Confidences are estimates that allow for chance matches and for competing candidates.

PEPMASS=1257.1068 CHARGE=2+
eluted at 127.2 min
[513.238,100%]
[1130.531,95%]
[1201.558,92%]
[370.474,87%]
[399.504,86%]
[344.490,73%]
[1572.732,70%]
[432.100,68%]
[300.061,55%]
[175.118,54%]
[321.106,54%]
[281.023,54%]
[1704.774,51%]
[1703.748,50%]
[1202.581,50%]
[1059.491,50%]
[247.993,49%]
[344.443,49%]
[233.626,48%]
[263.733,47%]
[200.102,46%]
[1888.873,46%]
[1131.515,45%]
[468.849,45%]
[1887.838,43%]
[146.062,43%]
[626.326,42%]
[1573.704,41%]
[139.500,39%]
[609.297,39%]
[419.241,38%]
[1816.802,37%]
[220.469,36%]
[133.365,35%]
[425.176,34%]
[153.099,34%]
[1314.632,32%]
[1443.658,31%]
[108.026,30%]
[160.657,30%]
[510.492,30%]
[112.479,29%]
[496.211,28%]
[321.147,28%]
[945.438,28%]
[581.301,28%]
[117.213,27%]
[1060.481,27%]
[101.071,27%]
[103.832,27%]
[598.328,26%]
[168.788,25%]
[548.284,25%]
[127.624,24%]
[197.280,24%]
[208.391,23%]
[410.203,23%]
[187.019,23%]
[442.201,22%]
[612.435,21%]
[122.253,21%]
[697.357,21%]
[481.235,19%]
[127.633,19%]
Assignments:
mz,ion
101.071,immonium Q
175.118,y1
200.102,b2
419.241,y3
425.176,b4-NH3
442.201,b4
496.211,b5-NH3
513.238,b5
548.284,y4
598.328,a6
609.297,b6-NH3
626.326,b6
697.357,b7
945.438,y7
1059.491,y8
1130.531,y9
1201.558,y10
1314.632,y11
1572.732,y13
1703.748,y14
Suggested sequence: AQQNAIALMEEIAANFSYEMIR
Match confidence: 99%
Modified residues: none
Formula: C109H173N29O35S2
Monoisotopic mass: 2512.2090 Da
Bond coverage: 15 of 21
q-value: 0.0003
Source protein: Glycerol-3-phosphate acyltransferase (plsB, P58130)
Measured neutral mass: 2512.199 Da
Order taken from the database: A1-Q2, Q3-N4, F16-Y18, M20-I21

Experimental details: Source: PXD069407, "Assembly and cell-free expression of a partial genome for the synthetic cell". Experimental condition: material: cell-free expression reaction (PURE system); time: 16 h at 37 °C; extract: tryptic digest. Digested with trypsin. Note that the instrument was Q Exactive.